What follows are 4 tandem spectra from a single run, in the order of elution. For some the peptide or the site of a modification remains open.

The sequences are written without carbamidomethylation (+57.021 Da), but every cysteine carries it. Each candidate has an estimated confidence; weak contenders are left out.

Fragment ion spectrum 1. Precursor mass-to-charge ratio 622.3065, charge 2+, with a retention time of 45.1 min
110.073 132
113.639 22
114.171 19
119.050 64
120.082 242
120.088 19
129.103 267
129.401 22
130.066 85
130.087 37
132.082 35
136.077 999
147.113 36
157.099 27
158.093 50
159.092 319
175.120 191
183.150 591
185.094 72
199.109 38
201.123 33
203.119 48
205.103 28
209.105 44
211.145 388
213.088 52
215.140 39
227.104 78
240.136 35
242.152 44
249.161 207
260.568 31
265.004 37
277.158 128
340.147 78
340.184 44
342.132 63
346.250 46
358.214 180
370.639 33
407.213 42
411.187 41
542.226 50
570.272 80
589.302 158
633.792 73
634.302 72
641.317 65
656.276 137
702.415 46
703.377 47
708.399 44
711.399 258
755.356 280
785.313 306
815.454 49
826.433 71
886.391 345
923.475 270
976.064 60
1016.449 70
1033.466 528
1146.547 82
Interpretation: PLFMNAYTMR, probability 99%
Calculated monoisotopic mass: 1242.5889 Da | Backbone bonds with an ion: 8 of 9
Explained peaks: 120.082 immonium F | 136.077 immonium Y | 158.093 y1-NH3 | 175.120 y1 | 183.150 a2 | 211.145 b2 | 358.214 b3 | 407.213 y3 | 570.272 y4 | 641.317 y5 | 755.356 y6 | 886.391 y7 | 1016.449 y8-NH3 | 1033.466 y8 | 1146.547 y9

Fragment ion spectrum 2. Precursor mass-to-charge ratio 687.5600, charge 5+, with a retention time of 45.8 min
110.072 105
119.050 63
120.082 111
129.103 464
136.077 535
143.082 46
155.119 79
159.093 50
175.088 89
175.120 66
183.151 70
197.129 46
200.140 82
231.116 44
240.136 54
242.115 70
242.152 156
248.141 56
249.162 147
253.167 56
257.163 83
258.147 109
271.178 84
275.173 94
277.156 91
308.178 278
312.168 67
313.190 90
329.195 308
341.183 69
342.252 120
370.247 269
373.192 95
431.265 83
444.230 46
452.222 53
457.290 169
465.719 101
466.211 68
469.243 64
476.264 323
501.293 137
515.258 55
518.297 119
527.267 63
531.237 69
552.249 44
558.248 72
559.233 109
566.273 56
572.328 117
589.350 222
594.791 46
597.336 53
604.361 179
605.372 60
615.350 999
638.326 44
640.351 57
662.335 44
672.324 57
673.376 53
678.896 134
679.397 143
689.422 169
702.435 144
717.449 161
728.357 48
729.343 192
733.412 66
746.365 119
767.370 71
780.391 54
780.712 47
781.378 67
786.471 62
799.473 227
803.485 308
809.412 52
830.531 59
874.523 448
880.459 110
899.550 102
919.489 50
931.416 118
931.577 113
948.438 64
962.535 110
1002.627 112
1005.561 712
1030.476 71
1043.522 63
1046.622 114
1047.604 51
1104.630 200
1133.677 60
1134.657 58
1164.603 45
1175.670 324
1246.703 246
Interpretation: LFMN[Deamidated]AYTMRGAGAVIHTHSKAAVMATLLFPGR, probability 70% / LFMNAYTMRGAGAVIHTHSKAAVMATLLFPGR with an M+1 precursor, probability 15%
Deamidation and a 13C precursor both add about 1 Da.
Explained peaks, taking the likeliest candidate: 110.072 immonium H | 120.082 immonium F | 136.077 immonium Y | 143.082 internal AA | 175.120 y1 | 200.140 internal KA | 231.116 internal VM | 242.152 internal AAV | 271.178 internal KAA | 312.168 y3-NH3 | 329.195 y3 | 370.247 internal KAAV | 373.192 internal AAVM | 476.264 y4 | 572.328 y5-NH3 | 589.350 y5 | 678.896 y13-H2O 2+ | 679.397 y13-NH3 2+ | 702.435 y6 | 803.485 y7 | 874.523 y8 | 1005.561 y9 | 1104.630 y10 | 1175.670 y11 | 1246.703 y12

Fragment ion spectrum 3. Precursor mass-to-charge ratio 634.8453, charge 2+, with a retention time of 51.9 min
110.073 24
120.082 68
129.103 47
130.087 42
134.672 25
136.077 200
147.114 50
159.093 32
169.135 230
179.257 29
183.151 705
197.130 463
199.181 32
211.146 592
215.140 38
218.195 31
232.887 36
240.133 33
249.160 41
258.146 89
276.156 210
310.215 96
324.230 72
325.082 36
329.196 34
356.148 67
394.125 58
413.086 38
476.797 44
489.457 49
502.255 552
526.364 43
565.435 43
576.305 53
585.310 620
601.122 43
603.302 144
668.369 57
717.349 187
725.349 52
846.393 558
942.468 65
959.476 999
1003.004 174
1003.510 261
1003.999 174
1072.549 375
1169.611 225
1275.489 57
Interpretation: VPIIENTPEEK, probability 99%
Calculated monoisotopic mass: 1267.6660 Da | Backbone bonds with an ion: 9 of 10
Explained peaks: 129.103 y1-H2O | 130.087 y1-NH3 | 147.114 y1 | 169.135 a2 | 183.151 internal PI-CO | 197.130 b2 | 211.146 internal PI | 258.146 y2-H2O | 276.156 y2 | 310.215 b3 | 324.230 internal PII | 356.148 internal PEE | 502.255 y4 | 576.305 y10-H2O 2+ | 585.310 y10 2+ | 603.302 y5 | 668.369 internal PIIENT | 717.349 y6 | 846.393 y7 | 959.476 y8 | 1072.549 y9 | 1169.611 y10

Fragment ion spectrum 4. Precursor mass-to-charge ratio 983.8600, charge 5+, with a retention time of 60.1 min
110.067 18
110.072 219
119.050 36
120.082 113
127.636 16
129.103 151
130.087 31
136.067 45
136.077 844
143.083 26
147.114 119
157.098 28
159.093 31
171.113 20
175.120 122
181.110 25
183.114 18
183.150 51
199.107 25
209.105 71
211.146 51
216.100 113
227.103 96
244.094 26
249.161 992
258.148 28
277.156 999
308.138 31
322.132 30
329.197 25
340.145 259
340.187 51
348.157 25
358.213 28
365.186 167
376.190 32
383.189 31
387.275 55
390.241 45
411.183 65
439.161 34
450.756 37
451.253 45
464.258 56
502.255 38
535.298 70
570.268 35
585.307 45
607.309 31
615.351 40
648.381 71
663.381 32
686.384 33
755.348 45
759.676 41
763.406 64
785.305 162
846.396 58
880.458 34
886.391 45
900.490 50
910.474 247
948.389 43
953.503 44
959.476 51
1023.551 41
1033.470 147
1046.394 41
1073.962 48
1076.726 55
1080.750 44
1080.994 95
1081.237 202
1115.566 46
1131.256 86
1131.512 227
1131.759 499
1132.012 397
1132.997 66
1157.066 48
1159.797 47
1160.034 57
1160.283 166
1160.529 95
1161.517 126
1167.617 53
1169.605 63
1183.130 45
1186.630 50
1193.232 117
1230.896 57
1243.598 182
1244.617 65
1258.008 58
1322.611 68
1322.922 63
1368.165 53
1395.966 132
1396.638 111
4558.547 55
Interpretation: [Acetyl]-DSCAVLVRRHGVYVWGETWEKAKTMCECYDYLFDIAVSMK, probability 60% / anything else, probability 40%
Explained peaks: 110.072 immonium H | 120.082 immonium F | 129.103 y1-H2O | 130.087 y1-NH3 | 136.077 immonium Y | 147.114 y1 | 159.093 immonium W | 258.148 internal AVS | 348.157 y3-NH3 | 365.186 y3 | 376.190 internal LFD | 464.258 y4 | 535.298 y5 | 585.307 y10-NH3 2+ | 648.381 y6 | 763.406 y7 | 910.474 y8 | 1023.551 y9 | 1169.605 y10-NH3 | 1186.630 y10

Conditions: Sample from Homo sapiens. Which fragmentation method? HCD.